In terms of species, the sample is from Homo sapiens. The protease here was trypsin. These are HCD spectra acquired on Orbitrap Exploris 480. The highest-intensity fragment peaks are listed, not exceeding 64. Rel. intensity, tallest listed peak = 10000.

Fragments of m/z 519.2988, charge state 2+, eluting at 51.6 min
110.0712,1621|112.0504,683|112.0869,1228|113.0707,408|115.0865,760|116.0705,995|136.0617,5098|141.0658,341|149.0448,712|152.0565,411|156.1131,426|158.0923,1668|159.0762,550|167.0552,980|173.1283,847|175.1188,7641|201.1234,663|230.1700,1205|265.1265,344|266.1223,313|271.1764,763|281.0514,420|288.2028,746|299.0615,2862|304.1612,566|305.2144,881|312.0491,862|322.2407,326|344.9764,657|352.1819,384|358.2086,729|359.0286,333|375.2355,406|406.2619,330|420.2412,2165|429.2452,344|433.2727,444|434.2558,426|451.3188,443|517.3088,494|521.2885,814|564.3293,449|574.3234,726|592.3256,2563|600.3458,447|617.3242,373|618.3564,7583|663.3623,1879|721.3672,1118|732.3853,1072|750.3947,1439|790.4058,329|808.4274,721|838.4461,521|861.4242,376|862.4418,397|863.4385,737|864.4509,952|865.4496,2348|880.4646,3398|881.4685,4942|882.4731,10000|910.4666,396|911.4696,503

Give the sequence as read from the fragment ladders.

The precursor is at m/z 519.2988, its charge is 2+, and its neutral mass is 1036.583 Da.

With water plus a proton (19.018) as the starting point, the y ladder from the C-terminus reads:
y1 175.1188: +156.1010 = R
y2 288.2028: +113.0840 = L/I
y3 375.2355: +87.0327 = S
y5 517.3088: +142.0733 = maybe A + A
y6 618.3564: +101.0476 = T
From the end of the y ladder to the whole peptide (MH+): 419.23 = D with the terminal +304.21

Reading the b ions from the N-terminus, with a proton (1.007) as the start:
b1 420.2412: +419.2339 = D with the terminal +304.21
b2 521.2885: +101.0473 = T
b3 592.3256: +71.0371 = A
b4 663.3623: +71.0367 = A
b5 750.3947: +87.0324 = S
Whole peptide (MH+, less water) minus the last b ion: 269.19 = tentatively L/I + R, order unknown

Record: peptide [TMTpro]-DTAASLR, matched; mass 1036.584 Da, calculated. Caveat: nothing in these steps tells L from I.

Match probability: 0.99
Fragment annotation:
* 175.1188 = y1+
* 288.2028 = y2+
* 375.2355 = y3+
* 517.3088 = y5+
* 618.3564 = y6+
* 420.2412 = b1+
* 521.2885 = b2+
* 592.3256 = b3+
* 663.3623 = b4+
* 750.3947 = b5+
* 158.0923 = y1-NH3+
* 271.1764 = y2-NH3+
* 358.2086 = y3-NH3+
* 429.2452 = y4-NH3+
* 600.3458 = y6-H2O+
* 732.3853 = b5-H2O+
* 564.3293 = a3+
* 112.0869 = imm. R-NH3
* 305.2144 = tag ion